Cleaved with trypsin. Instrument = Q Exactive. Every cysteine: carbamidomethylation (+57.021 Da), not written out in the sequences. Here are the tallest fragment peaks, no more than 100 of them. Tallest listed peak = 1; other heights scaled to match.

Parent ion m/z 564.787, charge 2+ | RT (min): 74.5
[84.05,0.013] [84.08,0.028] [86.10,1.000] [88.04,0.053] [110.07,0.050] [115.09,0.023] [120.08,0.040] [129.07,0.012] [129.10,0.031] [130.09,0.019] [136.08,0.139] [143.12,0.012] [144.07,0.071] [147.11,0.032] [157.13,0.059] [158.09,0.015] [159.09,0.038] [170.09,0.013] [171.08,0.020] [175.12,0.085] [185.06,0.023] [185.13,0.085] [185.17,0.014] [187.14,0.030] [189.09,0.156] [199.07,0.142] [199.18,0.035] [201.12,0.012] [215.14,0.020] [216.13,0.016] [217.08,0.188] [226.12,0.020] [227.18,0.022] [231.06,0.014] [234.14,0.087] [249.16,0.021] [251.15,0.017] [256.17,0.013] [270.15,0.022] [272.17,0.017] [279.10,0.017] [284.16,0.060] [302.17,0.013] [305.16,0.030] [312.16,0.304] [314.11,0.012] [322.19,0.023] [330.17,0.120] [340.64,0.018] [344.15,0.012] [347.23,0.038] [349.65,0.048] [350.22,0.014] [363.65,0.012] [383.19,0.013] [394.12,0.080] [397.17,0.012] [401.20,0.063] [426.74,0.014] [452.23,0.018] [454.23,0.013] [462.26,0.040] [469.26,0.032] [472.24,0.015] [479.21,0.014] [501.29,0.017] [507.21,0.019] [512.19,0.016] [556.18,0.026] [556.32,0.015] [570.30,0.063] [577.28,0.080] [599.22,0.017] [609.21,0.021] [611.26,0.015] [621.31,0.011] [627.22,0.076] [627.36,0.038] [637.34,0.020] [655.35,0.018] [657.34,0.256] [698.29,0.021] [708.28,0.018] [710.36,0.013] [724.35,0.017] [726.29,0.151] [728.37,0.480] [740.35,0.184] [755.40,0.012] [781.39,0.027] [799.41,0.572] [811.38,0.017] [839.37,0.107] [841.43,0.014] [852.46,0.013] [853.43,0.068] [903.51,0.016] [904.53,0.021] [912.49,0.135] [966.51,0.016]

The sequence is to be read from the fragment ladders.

From precursor m/z 564.787 and charge 2+, the neutral mass comes to 1127.559 Da.

Here is the y series, read from the C-terminus and starting from water plus a proton (19.018):
y1 175.12: +156.10 = R
y2 322.19: +147.07 = F
y3 469.26: +147.07 = F
y4 570.30: +101.04 = T
y5 657.34: +87.04 = S
y6 728.37: +71.03 = A
y7 799.41: +71.04 = A
y8 912.49: +113.08 = L/I
MH+ minus the last y ion: 216.08 = possibly D + T, or E + S (order not shown)

b series, N-terminal end first, starting from the mass of a proton (1.007):
b2 217.08: +216.07 = possibly D + T, or E + S (order not shown)
b3 330.17: +113.09 = L/I
b4 401.20: +71.03 = A
b5 472.24: +71.04 = A

Reading, N- to C-terminus: {216.07}LAASTFFR (unresolved stretches are given as masses). I and L are not distinguished.

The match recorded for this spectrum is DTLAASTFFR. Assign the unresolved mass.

216.07: DT, 216.075 by calculation
Total: 1127.561 Da calculated, 1127.559 Da from the precursor.

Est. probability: 99%
Fragment ions:
immonium L/I	86.10
a1	88.04
immonium F	120.08
internal-LA-CO	157.13
y1-NH3	158.09
y1	175.12
internal-LA	185.13
internal-TL-CO	187.14
a2	189.09
b2-H2O	199.07
internal-TL	215.14
b2	217.08
internal-LAA	256.17
a3	302.17
y2-NH3	305.16
b3-H2O	312.16
y2	322.19
b3	330.17
b4-H2O	383.19
b4	401.20
y3-NH3	452.23
b5-H2O	454.23
y3	469.26
b5	472.24
y4	570.30
y5	657.34
y6-H2O	710.36
y6	728.37
y7-H2O	781.39
y7	799.41
y8	912.49